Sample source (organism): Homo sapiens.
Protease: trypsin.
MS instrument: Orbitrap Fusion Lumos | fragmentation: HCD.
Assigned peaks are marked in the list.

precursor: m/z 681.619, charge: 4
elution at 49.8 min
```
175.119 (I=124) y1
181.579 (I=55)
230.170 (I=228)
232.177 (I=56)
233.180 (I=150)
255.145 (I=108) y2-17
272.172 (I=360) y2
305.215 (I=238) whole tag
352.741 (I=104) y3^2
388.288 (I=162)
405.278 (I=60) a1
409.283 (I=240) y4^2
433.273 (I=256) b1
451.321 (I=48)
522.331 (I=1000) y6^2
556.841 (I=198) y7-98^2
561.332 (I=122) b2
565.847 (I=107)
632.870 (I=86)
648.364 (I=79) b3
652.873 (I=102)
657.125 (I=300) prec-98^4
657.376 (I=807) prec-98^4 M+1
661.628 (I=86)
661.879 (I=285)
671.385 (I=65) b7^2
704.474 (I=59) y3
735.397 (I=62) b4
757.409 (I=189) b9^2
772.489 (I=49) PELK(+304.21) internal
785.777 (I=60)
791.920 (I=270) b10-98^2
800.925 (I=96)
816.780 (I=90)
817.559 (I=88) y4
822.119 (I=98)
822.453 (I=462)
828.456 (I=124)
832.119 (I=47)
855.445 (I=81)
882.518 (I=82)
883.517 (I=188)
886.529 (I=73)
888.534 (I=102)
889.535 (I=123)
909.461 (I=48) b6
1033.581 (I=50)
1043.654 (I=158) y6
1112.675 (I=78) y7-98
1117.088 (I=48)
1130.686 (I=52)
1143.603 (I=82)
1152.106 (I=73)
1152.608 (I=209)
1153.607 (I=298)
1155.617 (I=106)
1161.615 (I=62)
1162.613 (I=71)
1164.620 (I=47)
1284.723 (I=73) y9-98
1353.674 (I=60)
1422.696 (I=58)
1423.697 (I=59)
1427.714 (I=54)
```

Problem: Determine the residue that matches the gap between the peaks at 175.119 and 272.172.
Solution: That is a gap of 97.053, so it matches proline (P) (residue mass 97.053).

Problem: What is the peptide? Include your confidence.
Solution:
1) (+304.21)-QQSSSSK(+304.21)GDS(+79.97)PELK(+304.21)PR (prob. 99%)